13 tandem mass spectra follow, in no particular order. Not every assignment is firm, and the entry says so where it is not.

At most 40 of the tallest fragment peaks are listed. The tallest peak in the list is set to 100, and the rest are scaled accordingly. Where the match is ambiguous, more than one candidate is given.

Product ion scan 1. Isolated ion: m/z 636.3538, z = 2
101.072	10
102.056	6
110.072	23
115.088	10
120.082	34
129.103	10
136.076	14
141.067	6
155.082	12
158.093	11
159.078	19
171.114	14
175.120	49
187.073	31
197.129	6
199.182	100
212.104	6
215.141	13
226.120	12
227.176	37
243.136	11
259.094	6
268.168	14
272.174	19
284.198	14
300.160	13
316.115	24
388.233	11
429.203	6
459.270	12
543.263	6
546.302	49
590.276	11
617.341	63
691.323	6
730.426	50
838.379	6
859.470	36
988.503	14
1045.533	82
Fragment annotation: 102.056 = immonium E, 141.067 = internal AS-H2O, 158.093 = y1-NH3, 159.078 = internal AS, 171.114 = internal LG, 175.120 = y1, 187.073 = internal GE, 199.182 = a2, 215.141 = internal EL-CO, 227.176 = b2, 243.136 = internal EL, 259.094 = internal EE, 284.198 = b3, 300.160 = internal LGE, 316.115 = internal GEE, 388.233 = y4, 429.203 = internal LGEE, 459.270 = y5, 546.302 = y6, 617.341 = y7, 730.426 = y8, 859.470 = y9, 988.503 = y10, 1045.533 = y11
Sequences that fit:
  LLGEELASAAAAR [99%]
Cleavages seen: 9 of 12; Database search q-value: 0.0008; Organism: Homo sapiens

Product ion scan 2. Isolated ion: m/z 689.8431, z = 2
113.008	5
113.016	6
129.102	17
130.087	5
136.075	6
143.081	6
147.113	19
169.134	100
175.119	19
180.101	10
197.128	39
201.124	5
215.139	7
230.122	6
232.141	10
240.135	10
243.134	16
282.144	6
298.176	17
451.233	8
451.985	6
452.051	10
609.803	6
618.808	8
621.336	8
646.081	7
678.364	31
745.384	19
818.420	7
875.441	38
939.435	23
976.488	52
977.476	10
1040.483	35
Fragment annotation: 143.081 = b2, 175.119 = y1, 240.135 = b3, 298.176 = internal PVT, 451.233 = y3, 609.803 = y12-H2O^2, 618.808 = y12^2, 621.336 = y5, 678.364 = y6, 818.420 = y8-CH4SO, 875.441 = y9-CH4SO, 939.435 = y9, 976.488 = y10-CH4SO, 1040.483 = y10
Sequences that fit:
  AAPVTGGM[Oxidation]GAVLM[Dioxidation]R [85%]
Cleavages seen: 8 of 13; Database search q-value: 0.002; Organism: Homo sapiens

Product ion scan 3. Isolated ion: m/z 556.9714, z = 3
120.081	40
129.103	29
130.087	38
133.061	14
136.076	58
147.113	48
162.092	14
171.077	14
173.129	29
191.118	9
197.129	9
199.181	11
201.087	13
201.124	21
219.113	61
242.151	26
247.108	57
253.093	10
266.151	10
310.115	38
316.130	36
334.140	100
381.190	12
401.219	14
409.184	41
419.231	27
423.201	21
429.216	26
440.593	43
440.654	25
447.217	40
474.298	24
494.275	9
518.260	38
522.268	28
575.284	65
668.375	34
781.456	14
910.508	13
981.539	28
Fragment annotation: 129.103 = y1-H2O, 130.087 = y1-NH3, 136.076 = immonium Y, 147.113 = y1, 162.092 = a1, 173.129 = internal SI-CO, 201.087 = internal AE, 201.124 = internal SI, 219.113 = a2, 242.151 = internal IAG, 247.108 = b2, 253.093 = internal HD, 310.115 = internal GHD, 316.130 = b3-H2O, 334.140 = b3, 409.184 = internal GHDV, 423.201 = internal LGHD, 429.216 = b4-H2O, 474.298 = y4, 518.260 = b5, 575.284 = b6, 668.375 = y6, 781.456 = y7, 910.508 = y8, 981.539 = y9
Sequences that fit:
  [Delta:H(2)C(2)]-YGSIAGLAELGHDVIK [90%]
Cleavages seen: 10 of 15; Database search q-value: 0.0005; Organism: Homo sapiens

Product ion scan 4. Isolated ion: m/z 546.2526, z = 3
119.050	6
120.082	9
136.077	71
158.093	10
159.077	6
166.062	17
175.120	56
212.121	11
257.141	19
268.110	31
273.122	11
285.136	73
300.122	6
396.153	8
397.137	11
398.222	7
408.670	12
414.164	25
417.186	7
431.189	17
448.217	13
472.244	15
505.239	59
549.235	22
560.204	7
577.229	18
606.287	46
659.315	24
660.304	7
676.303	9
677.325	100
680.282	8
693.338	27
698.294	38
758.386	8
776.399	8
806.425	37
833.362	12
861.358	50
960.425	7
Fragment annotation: 120.082 = immonium F, 136.077 = immonium Y, 158.093 = y1-NH3, 159.077 = internal TG, 175.120 = y1, 257.141 = a2, 273.122 = y2-NH3, 285.136 = b2, 414.164 = internal PNSN[Deamidated], 431.189 = y4-NH3, 448.217 = y4, 505.239 = y5, 577.229 = internal PNSN[Deamidated]Y, 606.287 = y6, 659.315 = y7-H2O, 660.304 = y7-NH3, 676.303 = internal PNSN[Deamidated]YV, 677.325 = y7, 680.282 = b6-H2O, 698.294 = b6, 758.386 = y8-H2O, 776.399 = y8, 833.362 = a7, 861.358 = b7, 960.425 = b8
Sequences that fit:
  FHPNSN[Deamidated]YVATGSADR [65%]
  FHPN[Deamidated]SNYVATGSADR [30%]
Organism: Homo sapiens

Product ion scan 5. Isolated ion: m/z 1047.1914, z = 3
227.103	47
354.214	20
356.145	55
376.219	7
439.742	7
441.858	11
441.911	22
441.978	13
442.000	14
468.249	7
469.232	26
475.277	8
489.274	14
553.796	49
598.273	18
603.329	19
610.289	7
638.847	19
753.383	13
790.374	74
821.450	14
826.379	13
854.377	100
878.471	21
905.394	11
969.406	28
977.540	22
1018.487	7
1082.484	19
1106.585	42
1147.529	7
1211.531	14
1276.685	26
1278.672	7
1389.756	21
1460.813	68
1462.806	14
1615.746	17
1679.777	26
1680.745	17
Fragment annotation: 227.103 = internal PE, 354.214 = b4, 356.145 = internal PEE, 376.219 = y3, 439.742 = b9^2, 468.249 = internal PELQ, 469.232 = internal PEEL, 489.274 = b10^2, 553.796 = b11^2, 598.273 = internal PEELE, 603.329 = b12^2, 610.289 = y5, 638.847 = b13^2, 790.374 = y7-CH4SO, 821.450 = b8, 854.377 = y7, 878.471 = b9, 969.406 = y8, 977.540 = b10, 1018.487 = y9-CH4SO, 1082.484 = y9, 1106.585 = b11, 1147.529 = y10-CH4SO, 1211.531 = y10, 1276.685 = b13, 1389.756 = b14, 1460.813 = b15, 1615.746 = y14-CH4SO
Sequences that fit:
  KGPAPELQGVEVALAPEELELDPM[Oxidation]AM[Dioxidation]TQK [85%]
Cleavages seen: 15 of 28; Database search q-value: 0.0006; Organism: Homo sapiens

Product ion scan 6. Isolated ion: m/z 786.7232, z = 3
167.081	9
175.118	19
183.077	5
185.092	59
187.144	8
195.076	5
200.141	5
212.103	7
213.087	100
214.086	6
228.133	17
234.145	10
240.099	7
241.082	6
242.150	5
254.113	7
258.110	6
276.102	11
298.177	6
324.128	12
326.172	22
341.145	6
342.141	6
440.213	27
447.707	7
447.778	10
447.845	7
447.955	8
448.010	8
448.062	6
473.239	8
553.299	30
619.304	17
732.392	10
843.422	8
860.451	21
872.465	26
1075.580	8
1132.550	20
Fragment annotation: 185.092 = a2, 195.076 = b2-H2O, 200.141 = internal LN-CO, 213.087 = b2, 228.133 = internal LN, 234.145 = y2, 240.099 = internal QE-H2O, 242.150 = internal LQ, 258.110 = internal QE, 276.102 = internal QM[Oxidation], 298.177 = a3, 326.172 = b3, 440.213 = b4, 473.239 = y4-NH3, 553.299 = b5, 619.304 = y5, 732.392 = y6, 843.422 = y7-NH3, 860.451 = y7
Sequences that fit:
  [Delta:H(2)C(2)]-DALNLAQM[Oxidation]QEQTLQLEQQSK [40%]

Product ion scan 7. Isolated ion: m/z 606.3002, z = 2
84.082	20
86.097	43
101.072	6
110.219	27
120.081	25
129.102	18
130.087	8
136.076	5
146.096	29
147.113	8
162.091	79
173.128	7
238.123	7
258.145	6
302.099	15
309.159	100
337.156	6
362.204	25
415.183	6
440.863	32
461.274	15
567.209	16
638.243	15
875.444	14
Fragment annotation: 84.082 = immonium K-NH3, 86.097 = immonium L/I, 101.072 = immonium Q, 120.081 = immonium F, 129.102 = y1-H2O, 130.087 = y1-NH3, 136.076 = immonium Y, 146.096 = a1, 147.113 = y1, 258.145 = y2-NH3, 302.099 = internal DDA, 309.159 = a2, 337.156 = b2, 362.204 = y3, 415.183 = internal DDAI, 461.274 = y4, 567.209 = b4, 638.243 = b5, 875.444 = y8
Sequences that fit:
  [Delta:H(2)C(2)]-FYDDAIVSQK [90%]
Cleavages seen: 6 of 9; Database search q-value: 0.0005; Organism: Homo sapiens

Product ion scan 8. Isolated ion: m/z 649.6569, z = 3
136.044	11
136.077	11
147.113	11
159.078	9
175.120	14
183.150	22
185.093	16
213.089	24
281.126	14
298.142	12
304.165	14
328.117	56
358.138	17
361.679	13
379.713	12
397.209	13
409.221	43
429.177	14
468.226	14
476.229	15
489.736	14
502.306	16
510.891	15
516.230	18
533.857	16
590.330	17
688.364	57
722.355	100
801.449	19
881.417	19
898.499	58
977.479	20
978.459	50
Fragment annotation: 147.113 = y1, 185.093 = internal DP-CO, 213.089 = internal DP, 281.126 = b2, 304.165 = b5^2, 328.117 = internal DPD, 358.138 = internal DQN, 361.679 = b6^2, 397.209 = internal DPLA, 409.221 = b3, 429.177 = internal ADQN, 516.230 = b9-H2O^2, 688.364 = y6, 722.355 = b6, 801.449 = y7, 898.499 = y8
Sequences that fit:
  HE[Methyl]KPTDPDDPLADQNIK [85%]
Cleavages seen: 8 of 16; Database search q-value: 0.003; Organism: Homo sapiens

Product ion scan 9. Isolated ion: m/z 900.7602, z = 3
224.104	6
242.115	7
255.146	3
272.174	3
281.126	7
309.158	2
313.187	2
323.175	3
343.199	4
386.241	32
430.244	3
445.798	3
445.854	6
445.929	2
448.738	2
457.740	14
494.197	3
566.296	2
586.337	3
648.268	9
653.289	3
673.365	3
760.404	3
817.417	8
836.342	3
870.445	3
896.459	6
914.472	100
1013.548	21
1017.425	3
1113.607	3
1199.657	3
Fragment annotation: 224.104 = internal PGS-H2O, 242.115 = internal PGS, 255.146 = y2-NH3, 272.174 = y2, 309.158 = internal PGPG, 343.199 = b3, 430.244 = y4, 448.738 = y10-H2O^2, 457.740 = y10^2, 494.197 = b4, 586.337 = y6, 648.268 = b6, 673.365 = y7, 760.404 = y8, 817.417 = y9, 896.459 = y10-H2O, 914.472 = y10, 1013.548 = y11, 1017.425 = b11, 1199.657 = y13
Sequences that fit:
  KVDC[Trioxidation]PGPGSGAEGSGPGSVVPGSSGVGTPR [40%]

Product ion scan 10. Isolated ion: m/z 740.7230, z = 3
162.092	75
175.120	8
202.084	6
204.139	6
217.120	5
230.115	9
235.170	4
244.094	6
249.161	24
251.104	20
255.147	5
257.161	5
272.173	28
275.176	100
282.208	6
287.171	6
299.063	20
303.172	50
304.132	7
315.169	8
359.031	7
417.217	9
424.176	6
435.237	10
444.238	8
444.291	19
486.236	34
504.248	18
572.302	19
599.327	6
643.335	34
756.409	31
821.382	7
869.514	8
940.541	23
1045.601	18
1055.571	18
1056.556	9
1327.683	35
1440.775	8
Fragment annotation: 175.120 = y1, 202.084 = internal NS, 244.094 = internal QD, 255.147 = y2-NH3, 272.173 = y2, 275.176 = a2, 303.172 = b2, 315.169 = internal NSI, 417.217 = b3, 435.237 = y3, 486.236 = b4-H2O, 504.248 = b4, 572.302 = y4, 599.327 = b5-H2O, 643.335 = y5, 940.541 = y8, 1055.571 = y9, 1327.683 = y12, 1440.775 = y13
Sequences that fit:
  [Delta:H(2)C(2)]-IYNSIYIGSQDALIAHYPR [85%]
Cleavages seen: 12 of 18; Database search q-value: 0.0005; Organism: Homo sapiens

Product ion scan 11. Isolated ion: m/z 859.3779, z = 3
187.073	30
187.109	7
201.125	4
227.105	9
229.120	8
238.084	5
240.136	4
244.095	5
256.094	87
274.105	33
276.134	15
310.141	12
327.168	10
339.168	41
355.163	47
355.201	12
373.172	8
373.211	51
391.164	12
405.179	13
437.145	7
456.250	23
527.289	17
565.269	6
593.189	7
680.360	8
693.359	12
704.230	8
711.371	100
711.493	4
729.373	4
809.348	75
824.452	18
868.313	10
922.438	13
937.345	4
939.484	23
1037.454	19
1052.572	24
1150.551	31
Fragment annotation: 187.073 = b2, 187.109 = y3^2, 201.125 = internal LD-CO, 227.105 = internal PE, 229.120 = internal LD, 244.095 = internal QD, 256.094 = b3-H2O, 274.105 = b3, 276.134 = internal FQ, 355.163 = b4-H2O, 355.201 = y3-H2O, 373.172 = b4, 373.211 = y3, 391.164 = internal FQD, 405.179 = y7^2, 437.145 = internal PSAT[Phospho], 456.250 = y4-H3PO4, 527.289 = y5-H3PO4, 693.359 = y13-H3PO4^2, 711.371 = y7-H3PO4, 809.348 = y7, 824.452 = y8-H3PO4, 922.438 = y8, 939.484 = y9-H3PO4, 1037.454 = y9, 1052.572 = y10-H3PO4, 1150.551 = y10
Sequences that fit:
  DASVFQDESNM[Oxidation]SVLDIPSAT[Phospho]PEK [98%]
Cleavages seen: 8 of 22; Organism: Homo sapiens

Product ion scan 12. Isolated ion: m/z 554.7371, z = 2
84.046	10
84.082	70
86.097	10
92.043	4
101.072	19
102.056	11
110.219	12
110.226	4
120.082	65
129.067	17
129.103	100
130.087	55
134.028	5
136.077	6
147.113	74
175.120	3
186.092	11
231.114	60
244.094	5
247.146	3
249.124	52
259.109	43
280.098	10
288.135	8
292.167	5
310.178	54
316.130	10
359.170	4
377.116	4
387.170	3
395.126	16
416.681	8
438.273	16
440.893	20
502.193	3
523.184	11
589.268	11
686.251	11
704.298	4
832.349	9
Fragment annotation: 84.046 = immonium E-H2O, 84.082 = immonium K-NH3, 101.072 = internal GA-CO, 102.056 = a1, 120.082 = immonium F, 129.067 = internal GA, 129.103 = y1-H2O, 130.087 = y1-NH3, 136.077 = immonium Y, 147.113 = y1, 244.094 = internal GAD, 249.124 = a2, 259.109 = b2-H2O, 280.098 = internal C[Trioxidation]K, 292.167 = y2-H2O, 310.178 = y2, 316.130 = b3-H2O, 387.170 = b4-H2O, 395.126 = internal DC[Trioxidation]K, 416.681 = y7^2, 438.273 = y3, 502.193 = b5-H2O, 589.268 = y4, 704.298 = y5, 832.349 = y7
Sequences that fit:
  EFGADC[Trioxidation]KYK [90%]
Cleavages seen: 6 of 8; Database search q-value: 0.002; Organism: Homo sapiens

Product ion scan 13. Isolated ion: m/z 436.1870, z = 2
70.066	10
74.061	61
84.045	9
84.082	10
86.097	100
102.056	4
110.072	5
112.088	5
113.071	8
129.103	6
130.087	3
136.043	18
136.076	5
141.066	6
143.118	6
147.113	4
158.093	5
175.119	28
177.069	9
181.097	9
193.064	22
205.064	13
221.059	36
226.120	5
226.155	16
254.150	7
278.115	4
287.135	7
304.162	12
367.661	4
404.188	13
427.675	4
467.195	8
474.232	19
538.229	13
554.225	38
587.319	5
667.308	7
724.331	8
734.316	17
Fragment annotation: 84.045 = immonium E-H2O, 86.097 = immonium L/I, 102.056 = immonium E, 112.088 = immonium R-NH3, 141.066 = b2-CH4SO, 158.093 = y1-NH3, 175.119 = y1, 177.069 = a2, 205.064 = b2, 254.150 = b3-CH4SO, 287.135 = y2-NH3, 304.162 = y2, 404.188 = parent-CH4SO^2, 427.675 = parent-NH3^2, 467.195 = y3, 554.225 = y4, 667.308 = y5, 724.331 = y6
Sequences that fit:
  M[Oxidation]GLSM[Dioxidation]ER [90%]
Cleavages seen: 6 of 6; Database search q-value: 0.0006; Organism: Homo sapiens

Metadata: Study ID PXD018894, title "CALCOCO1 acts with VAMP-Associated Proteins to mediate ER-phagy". The specimen is from Homo sapiens. Protease: trypsin. Which instrument and fragmentation? Q Exactive and HCD.